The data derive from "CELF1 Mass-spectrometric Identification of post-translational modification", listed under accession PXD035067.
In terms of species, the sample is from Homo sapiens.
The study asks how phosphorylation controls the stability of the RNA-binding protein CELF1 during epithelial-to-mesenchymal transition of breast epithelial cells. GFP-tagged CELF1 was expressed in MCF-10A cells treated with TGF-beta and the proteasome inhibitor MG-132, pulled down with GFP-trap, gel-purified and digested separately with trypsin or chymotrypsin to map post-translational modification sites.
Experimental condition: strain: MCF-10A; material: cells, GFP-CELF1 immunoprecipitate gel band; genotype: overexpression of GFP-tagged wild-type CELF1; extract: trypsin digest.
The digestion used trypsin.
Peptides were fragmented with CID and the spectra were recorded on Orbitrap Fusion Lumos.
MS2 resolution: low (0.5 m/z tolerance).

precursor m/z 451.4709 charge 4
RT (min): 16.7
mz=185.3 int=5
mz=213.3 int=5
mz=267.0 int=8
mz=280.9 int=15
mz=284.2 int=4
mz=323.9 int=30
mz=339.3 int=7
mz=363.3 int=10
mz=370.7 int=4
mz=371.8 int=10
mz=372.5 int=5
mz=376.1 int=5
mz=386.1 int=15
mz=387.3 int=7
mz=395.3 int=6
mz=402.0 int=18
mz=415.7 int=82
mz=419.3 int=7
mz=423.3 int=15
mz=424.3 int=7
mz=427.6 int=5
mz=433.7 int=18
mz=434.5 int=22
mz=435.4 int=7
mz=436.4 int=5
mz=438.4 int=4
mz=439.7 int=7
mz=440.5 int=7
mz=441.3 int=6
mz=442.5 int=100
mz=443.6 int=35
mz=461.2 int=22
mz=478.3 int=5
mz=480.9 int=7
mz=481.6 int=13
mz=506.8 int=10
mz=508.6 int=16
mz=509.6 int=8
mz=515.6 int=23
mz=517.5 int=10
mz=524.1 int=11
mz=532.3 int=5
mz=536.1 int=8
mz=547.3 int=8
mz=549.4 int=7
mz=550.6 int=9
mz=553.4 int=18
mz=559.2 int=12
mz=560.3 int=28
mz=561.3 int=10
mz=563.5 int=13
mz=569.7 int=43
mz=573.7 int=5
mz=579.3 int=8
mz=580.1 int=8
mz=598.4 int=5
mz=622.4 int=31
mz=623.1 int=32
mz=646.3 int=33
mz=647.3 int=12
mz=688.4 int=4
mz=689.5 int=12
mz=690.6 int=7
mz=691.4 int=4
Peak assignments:
y11^3: 415.7
y15^3: 569.7
y6: 646.3
y11^2: 622.4
y6^2: 323.9
b5: 560.3
b9^2: 515.6
y4-17 or y12^3: 461.2
b4: 423.3
b5^2: 280.9
y6 isotope: 647.3
y9^2: 517.5
y3: 363.3
b5 isotope: 561.3
y14^3: 550.6
b10^2: 579.3
y5: 549.4
y4: 478.3
ID: PGMHHPIQMKPADSEK
Probability correct: 99%
Chemical formula: C77H123N23O23S2 | Calculated mass: 1801.8604 Da | Explained intensity: 42% | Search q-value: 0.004 | Observed mass: 1801.854 Da | Termini: one end was not made by the enzyme | Order not fixed by the main ion series: M3-H4, P6-I7, Q8-M9, S14-K16